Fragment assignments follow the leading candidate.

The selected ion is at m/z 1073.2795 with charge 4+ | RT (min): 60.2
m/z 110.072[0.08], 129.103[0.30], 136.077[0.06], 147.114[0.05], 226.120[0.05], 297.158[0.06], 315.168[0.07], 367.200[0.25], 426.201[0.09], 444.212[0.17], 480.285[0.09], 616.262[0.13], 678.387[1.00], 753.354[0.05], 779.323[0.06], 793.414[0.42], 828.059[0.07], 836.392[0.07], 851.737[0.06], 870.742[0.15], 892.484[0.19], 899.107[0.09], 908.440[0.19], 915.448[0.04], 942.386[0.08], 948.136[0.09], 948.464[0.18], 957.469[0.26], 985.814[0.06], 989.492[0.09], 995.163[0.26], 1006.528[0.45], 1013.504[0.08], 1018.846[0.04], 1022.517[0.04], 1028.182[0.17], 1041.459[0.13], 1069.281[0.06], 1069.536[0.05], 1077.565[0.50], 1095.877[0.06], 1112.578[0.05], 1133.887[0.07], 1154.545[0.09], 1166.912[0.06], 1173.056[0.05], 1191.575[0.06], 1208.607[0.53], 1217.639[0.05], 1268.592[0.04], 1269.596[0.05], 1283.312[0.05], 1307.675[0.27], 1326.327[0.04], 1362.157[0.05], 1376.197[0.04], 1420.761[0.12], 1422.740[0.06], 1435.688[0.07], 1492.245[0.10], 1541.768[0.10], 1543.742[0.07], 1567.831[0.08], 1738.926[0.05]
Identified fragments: 110.072 imm H, 129.103 y1-H2O, 136.077 imm Y, 147.114 y1, 297.158 b3-H2O, 315.168 b3, 367.200 y3, 426.201 b4-H2O, 444.212 b4, 480.285 y4, 616.262 b6, 678.387 y6, 779.323 b7, 793.414 y7, 828.059 b22+++, 836.392 b15++, 851.737 b23+++, 870.742 b24+++, 892.484 y8, 908.440 b25+++, 942.386 b8, 957.469 b26+++, 995.163 b27+++, 1006.528 y9, 1028.182 b28+++, 1041.459 b9, 1077.565 y10, 1154.545 b10, 1173.056 b21++, 1191.575 y11-NH3, 1208.607 y11, 1268.592 b11, 1269.596 b11 M+1, 1307.675 y12, 1362.157 b25++, 1420.761 y13, 1435.688 b26++, 1541.768 b28++, 1567.831 y14
ID: ADKEGDYYVLNGSKMWISSAEHAGLFLVMANVDPTIGYK [confident, 99%]
Modifications: none
Theoretical neutral mass: 4289.0813 Da
Share of listed intensity explained: 81%
Bond coverage: 25 of 38
From protein: Short/branched chain specific acyl-CoA dehydrogenase, mitochondrial (ACADSB, P45954)
Position in protein: 192-230
Taxon: Homo sapiens

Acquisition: This sample is of Homo sapiens origin. The peptides result from digestion with trypsin. Fragmentation was carried out by HCD.